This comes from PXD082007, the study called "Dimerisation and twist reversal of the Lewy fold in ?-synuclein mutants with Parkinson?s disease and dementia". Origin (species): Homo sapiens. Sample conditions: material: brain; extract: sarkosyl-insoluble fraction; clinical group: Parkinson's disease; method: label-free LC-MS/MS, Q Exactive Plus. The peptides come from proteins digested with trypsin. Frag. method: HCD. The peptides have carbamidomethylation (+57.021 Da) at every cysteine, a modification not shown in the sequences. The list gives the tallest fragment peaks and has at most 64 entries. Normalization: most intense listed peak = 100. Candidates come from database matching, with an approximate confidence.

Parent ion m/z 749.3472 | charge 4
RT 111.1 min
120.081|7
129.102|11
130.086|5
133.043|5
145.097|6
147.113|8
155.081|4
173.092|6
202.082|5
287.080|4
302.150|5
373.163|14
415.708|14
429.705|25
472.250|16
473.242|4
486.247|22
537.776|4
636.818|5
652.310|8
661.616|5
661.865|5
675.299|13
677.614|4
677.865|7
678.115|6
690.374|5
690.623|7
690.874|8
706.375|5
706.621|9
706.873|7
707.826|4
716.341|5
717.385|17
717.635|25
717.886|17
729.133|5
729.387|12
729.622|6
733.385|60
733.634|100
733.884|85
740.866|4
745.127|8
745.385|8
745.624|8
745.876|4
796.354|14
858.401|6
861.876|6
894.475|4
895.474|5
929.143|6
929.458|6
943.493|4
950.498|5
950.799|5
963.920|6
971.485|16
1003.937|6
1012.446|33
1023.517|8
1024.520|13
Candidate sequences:
- GSCFHRIIPGFMCQGGDFTRHNGTGGK: fairly confident
Mods: only the fixed ones
Calculated monoisotopic mass: 2993.3596 Da
Precursor error: +0.0 ppm
Bonds covered: 10 of 26
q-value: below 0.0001
Protein: Peptidyl-prolyl cis-trans isomerase A (PPIA, P62937)
Protein positions: 50-76
Measured neutral mass: 2993.360 Da
Residues whose order the peaks leave open: G1-R6, G10-F11, G15-D17, F18-G26
Peak labels: 147.11 y1; 537.78 y10++; 652.31 y13++; 716.34 y14++; 796.35 y15++; 861.88 y16++; 963.92 y18++; 1012.45 y19++; 675.30 y19+++; 373.16 b6++; 858.40 b7; 429.71 b7++; 971.49 b8; 486.25 b8++; 636.82 b11++; 129.10 y1-H2O; 130.09 y1-NH3; 173.09 y4-NH3++; 707.83 y14-NH3++; 1003.94 y19-NH3++; 287.08 b3-H2O; 943.49 a8; 302.15 int. PGF; 120.08 Imm-F; 133.04 Imm-C(cam)